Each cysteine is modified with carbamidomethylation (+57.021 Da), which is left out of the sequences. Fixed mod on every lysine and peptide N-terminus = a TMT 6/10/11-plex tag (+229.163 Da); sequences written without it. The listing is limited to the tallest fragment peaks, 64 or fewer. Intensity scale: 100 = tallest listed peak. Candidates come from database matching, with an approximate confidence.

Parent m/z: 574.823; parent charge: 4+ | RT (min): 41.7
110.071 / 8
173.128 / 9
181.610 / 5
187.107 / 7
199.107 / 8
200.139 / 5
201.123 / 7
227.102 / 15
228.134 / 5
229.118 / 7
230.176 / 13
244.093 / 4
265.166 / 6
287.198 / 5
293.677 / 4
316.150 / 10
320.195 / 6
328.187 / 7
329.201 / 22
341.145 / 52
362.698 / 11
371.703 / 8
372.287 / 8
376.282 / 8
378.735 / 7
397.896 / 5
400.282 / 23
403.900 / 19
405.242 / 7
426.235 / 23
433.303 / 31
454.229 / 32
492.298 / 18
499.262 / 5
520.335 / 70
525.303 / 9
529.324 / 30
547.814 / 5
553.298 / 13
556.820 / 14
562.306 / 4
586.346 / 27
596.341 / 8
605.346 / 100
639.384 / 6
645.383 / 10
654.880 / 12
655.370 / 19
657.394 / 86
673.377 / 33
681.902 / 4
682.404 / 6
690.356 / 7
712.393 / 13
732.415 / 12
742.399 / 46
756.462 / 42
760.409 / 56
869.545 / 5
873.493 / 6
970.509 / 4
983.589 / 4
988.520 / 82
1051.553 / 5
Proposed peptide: GIEGSSLDVPENIVHSGK
How sure: firm
Mods: only the fixed ones
Molecular formula: C94[13C]8H168N24[15N]2O33
Calculated mass: 2295.2476 Da
Bonds covered: 17 of 17
Protein's organism: Escherichia coli
Neutral mass: 2295.263 Da
Order not shown by the fragments: none
What each peak is:
110.071 / 8 = immonium H
173.128 / 9 = internal SL-CO
181.610 / 5 = ?
187.107 / 7 = ?
199.107 / 8 = internal PE-CO
200.139 / 5 = internal NI-CO
201.123 / 7 = internal SL
227.102 / 15 = internal PE
228.134 / 5 = internal NI
229.118 / 7 = internal LD
230.176 / 13 = ?
244.093 / 4 = internal EN
265.166 / 6 = ?
287.198 / 5 = b1+
293.677 / 4 = ?
316.150 / 10 = internal SLD
320.195 / 6 = y4-H2O++
328.187 / 7 = internal LDV
329.201 / 22 = y4++
341.145 / 52 = internal PEN
362.698 / 11 = ?
371.703 / 8 = ?
372.287 / 8 = a2+
376.282 / 8 = y1+
378.735 / 7 = y5++
397.896 / 5 = ?
400.282 / 23 = b2+
403.900 / 19 = y9+++
405.242 / 7 = ?
426.235 / 23 = ?
433.303 / 31 = y2+
454.229 / 32 = internal PENI
492.298 / 18 = y7++
499.262 / 5 = ?
520.335 / 70 = y3+
525.303 / 9 = ?
529.324 / 30 = b3+
547.814 / 5 = y8-H2O++
553.298 / 13 = internal PENIV
556.820 / 14 = y8++
562.306 / 4 = ?
586.346 / 27 = b4+
596.341 / 8 = y9-H2O++
605.346 / 100 = y9++
639.384 / 6 = y4-H2O+
645.383 / 10 = a5+
654.880 / 12 = y10++
655.370 / 19 = b5-H2O+
657.394 / 86 = y4+
673.377 / 33 = b5+
681.902 / 4 = ?
682.404 / 6 = ?
690.356 / 7 = ?
712.393 / 13 = y11++
732.415 / 12 = a6+
742.399 / 46 = b6-H2O+
756.462 / 42 = y5+
760.409 / 56 = b6+
869.545 / 5 = y6+
873.493 / 6 = b7+
970.509 / 4 = b8-H2O+
983.589 / 4 = y7+
988.520 / 82 = b8+
1051.553 / 5 = ?

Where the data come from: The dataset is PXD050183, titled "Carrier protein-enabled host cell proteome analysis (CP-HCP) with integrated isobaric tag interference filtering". Derived from Escherichia coli. Conditions of this sample: strain: DH5-alpha; material: cell lysate digest; medium: LB broth. The sample was digested using trypsin. Tandem mass spectra were obtained on Orbitrap Fusion by means of HCD fragmentation.